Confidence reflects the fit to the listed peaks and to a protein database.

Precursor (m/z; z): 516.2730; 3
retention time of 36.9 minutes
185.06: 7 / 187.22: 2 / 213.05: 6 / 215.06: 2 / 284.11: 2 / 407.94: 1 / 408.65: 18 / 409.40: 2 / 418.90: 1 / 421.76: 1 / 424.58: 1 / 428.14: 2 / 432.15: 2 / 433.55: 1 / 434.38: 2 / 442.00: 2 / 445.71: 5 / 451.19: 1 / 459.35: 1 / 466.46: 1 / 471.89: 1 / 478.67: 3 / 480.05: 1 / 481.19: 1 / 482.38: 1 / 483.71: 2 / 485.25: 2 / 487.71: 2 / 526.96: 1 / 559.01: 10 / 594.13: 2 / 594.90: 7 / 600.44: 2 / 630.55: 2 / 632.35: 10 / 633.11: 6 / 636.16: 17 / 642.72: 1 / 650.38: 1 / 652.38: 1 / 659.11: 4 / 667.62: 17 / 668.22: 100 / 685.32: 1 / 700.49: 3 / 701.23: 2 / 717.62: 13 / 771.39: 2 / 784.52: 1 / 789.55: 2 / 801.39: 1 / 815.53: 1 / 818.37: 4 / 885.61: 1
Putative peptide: IVAFAQKHM(ox)QTKE (very high)
PTMs: oxidation on M9 | Chemical formula: C68H111N19O20S | Monoisotopic mass: 1545.7973 Da | Matched intensity: 61% | Bond coverage: 6 of 12 | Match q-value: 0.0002 | Taxon: Schizosaccharomyces pombe | Observed mass: 1545.797 Da
Explained peaks: 668.22 = y11^2+ | 636.16 = b11^2+ | 717.62 = y12^2+ | 559.01 = y9^2+ | 632.35 = y10^2+ | 185.06 = a2 | 213.05 = b2 | 445.71 = y11^3+ | 700.49 = b12^2+ | 478.67 = y12^3+

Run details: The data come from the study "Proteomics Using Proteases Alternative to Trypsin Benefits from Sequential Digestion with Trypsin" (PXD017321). Species sampled: Schizosaccharomyces pombe OY26. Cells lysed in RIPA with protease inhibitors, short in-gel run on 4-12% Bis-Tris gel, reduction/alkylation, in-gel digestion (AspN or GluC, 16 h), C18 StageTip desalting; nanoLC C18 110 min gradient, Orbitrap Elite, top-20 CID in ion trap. The proteins were cleaved with Glu-C. The spectra come from LTQ Orbitrap Elite, and fragmentation was by CID. Fragments were measured at unit resolution, so match them within 0.5 m/z.